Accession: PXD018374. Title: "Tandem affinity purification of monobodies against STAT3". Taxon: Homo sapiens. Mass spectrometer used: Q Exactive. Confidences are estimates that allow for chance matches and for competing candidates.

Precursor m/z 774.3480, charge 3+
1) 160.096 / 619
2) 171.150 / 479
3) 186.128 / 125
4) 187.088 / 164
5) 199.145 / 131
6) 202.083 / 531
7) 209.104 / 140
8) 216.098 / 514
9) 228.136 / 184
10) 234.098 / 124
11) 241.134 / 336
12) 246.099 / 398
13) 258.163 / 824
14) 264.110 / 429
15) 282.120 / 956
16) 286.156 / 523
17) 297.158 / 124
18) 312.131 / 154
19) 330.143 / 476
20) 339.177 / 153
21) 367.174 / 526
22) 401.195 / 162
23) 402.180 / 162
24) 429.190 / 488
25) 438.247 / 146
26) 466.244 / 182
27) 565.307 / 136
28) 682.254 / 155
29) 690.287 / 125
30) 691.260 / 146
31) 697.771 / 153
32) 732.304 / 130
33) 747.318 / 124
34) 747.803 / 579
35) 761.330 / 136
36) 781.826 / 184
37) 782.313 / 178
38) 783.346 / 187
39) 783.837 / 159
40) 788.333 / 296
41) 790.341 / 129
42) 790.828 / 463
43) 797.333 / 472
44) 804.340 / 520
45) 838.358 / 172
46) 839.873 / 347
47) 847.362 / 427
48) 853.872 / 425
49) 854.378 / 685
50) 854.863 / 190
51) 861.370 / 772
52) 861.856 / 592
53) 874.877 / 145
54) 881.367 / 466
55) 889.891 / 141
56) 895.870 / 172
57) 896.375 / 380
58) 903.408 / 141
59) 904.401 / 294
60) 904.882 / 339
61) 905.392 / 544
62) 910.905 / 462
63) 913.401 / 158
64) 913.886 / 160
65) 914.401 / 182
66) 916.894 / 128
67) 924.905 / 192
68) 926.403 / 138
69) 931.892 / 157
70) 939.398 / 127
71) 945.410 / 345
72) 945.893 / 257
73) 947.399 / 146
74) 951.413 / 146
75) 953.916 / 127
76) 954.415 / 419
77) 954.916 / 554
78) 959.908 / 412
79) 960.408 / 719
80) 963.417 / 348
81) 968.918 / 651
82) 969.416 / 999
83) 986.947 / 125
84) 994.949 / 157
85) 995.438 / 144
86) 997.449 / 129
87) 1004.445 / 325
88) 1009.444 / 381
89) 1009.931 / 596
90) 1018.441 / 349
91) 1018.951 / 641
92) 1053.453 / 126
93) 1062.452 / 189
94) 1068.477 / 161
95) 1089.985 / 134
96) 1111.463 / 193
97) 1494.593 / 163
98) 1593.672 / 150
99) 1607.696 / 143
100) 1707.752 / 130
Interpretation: unidentified
Neutral mass: 2320.022 Da